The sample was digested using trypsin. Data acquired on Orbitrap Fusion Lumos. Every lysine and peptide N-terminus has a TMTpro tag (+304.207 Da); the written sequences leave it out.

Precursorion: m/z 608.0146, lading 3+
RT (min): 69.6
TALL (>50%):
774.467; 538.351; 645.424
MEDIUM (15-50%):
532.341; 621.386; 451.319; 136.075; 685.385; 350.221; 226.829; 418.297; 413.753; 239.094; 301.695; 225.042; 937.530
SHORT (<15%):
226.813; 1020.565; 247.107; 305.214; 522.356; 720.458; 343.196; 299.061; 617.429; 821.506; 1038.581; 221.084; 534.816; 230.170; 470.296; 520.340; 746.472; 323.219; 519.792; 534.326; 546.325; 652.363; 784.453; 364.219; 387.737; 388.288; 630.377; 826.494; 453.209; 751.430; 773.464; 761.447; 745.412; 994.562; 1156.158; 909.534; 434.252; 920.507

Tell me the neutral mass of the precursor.
That works out to 1821.022 Da: (m/z − 1.00728) × 3.

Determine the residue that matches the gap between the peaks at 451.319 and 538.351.
A difference of 87.032 is observed; it matches serine (S), residue mass 87.032.

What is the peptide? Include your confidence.
LNLEYTVM[Oxidation]SK
Match probability: 99%
Other possibilities: none found

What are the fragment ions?
136.075: imm(Y) | 305.214: tag ion | 343.196: y3^2+ | 418.297: b1 | 434.252: y5-H2O^2+ | 451.319: y1 | 520.340: y2-H2O | 532.341: b2 | 538.351: y2 | 617.429: a3 | 621.386: y3-CH4SO | 645.424: b3 | 685.385: y3 | 720.458: y4-CH4SO | 746.472: a4 | 774.467: b4 | 784.453: y4 | 821.506: y5-CH4SO | 909.534: a5 | 920.507: b5-NH3 | 937.530: b5 | 1020.565: b6-H2O | 1038.581: b6

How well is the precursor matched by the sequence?
With a calculated m/z of 608.0140, the error comes to +0.9 ppm.

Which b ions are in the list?
b1, b2, b3, b4, b5 and b6.